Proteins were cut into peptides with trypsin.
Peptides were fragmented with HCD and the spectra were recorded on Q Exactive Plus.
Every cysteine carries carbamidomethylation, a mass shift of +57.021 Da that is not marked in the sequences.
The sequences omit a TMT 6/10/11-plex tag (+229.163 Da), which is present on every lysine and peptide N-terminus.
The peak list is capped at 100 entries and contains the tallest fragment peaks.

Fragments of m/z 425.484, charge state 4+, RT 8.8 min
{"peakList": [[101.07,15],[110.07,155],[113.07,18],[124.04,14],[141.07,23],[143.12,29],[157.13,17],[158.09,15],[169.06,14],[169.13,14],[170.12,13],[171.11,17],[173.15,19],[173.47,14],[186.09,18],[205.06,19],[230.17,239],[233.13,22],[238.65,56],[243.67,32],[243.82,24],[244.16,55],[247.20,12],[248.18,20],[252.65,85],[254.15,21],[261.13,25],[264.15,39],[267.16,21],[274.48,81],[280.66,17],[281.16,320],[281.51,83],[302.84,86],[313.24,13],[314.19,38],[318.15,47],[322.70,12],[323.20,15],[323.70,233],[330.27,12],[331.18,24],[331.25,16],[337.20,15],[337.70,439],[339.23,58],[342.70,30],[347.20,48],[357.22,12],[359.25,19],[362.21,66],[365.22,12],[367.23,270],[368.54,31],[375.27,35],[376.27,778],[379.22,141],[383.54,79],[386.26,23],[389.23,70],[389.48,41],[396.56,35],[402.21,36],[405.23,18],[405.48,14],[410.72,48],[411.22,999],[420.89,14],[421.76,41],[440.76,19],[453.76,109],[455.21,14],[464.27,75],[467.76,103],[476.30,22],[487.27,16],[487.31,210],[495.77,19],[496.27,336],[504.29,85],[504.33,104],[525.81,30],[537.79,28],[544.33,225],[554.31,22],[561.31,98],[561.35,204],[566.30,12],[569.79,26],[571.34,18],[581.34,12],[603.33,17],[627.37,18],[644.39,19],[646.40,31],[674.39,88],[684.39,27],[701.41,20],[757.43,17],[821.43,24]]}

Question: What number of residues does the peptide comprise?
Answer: Residue count: 11.

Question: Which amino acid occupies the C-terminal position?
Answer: It is lysine (K).

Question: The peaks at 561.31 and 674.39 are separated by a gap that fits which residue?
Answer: The gap comes to 113.08. The residue that fits is leucine or isoleucine (L/I), residue mass 113.08.

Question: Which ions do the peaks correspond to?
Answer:
376.27 → y1 +K
504.33 → y2 +Q
561.35 → y3 +G
367.23 → b1 +H
504.29 → b2 +H
252.65 → b2²⁺
561.31 → b3 +G
281.16 → b3²⁺
674.39 → b4 +I
337.70 → b4²⁺
821.43 → b5 +M[Oxidation]
411.22 → b5²⁺
274.48 → b5³⁺
467.76 → b6²⁺ +I
496.27 → b7²⁺ +G
331.18 → b7³⁺
569.79 → b8²⁺ +M[Oxidation]
359.25 → y1-NH3
487.31 → y2-NH3
244.16 → y2-NH3²⁺
544.33 → y3-NH3
644.39 → y4-CH4SO
701.41 → y5-CH4SO
757.43 → b5-CH4SO
402.21 → b5-H2O²⁺
487.27 → b7-H2O²⁺
339.23 → a1
476.30 → a2
646.40 → a4
143.12 → int GI-CO
158.09 → int GQ-CO
171.11 → int GI
186.09 → int GQ
205.06 → int GM[Oxidation]
233.13 → int IM[Oxidation]-CO
261.13 → int IM[Oxidation]
318.15 → int GIM[Oxidation]
455.21 → int HGIM[Oxidation]
101.07 → immonium Q
110.07 → immonium H
230.17 → intact tag

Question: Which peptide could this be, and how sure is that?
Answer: HHGIM[Oxidation]IGM[Oxidation]GQK
Probability: 99%
Not ruled out: none